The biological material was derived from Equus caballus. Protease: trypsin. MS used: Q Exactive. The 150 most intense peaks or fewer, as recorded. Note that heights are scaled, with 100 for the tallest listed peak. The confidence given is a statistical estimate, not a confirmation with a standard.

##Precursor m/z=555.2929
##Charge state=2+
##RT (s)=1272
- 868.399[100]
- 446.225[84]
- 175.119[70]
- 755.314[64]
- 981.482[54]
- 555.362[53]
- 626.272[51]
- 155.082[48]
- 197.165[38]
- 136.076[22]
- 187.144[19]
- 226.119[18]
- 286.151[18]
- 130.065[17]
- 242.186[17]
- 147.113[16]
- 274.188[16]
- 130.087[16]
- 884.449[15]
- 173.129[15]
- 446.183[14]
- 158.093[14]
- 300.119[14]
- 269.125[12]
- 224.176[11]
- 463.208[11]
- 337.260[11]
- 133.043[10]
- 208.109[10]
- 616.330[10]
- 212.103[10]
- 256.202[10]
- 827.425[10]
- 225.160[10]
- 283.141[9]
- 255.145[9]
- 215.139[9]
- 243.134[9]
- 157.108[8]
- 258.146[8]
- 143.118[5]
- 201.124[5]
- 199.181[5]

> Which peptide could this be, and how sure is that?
{"KLIEYC(+57.02)QR": "99%"}

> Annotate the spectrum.
immonium C(cam) = 133.04, immonium Y = 136.08, y1-18 = 157.11, y1-17 = 158.09, y1 = 175.12, internal IE-28 = 215.14, b2-18 = 224.18, b2-17 = 225.16, b2 = 242.19, internal IE = 243.13, y2-17 = 286.15, b3-18 = 337.26, y3-17 = 446.18, y3 = 463.21, y4 = 626.27, y5 = 755.31, y6 = 868.40, y7 = 981.48

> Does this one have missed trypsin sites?
1 found, after K1.

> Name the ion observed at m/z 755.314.
The ion observed at m/z 755.314 is y5. It represents the last 5 residues (EYCQR), charge 1+.

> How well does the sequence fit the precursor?
Compared with the calculated m/z (555.2922), the error amounts to +1.2 ppm.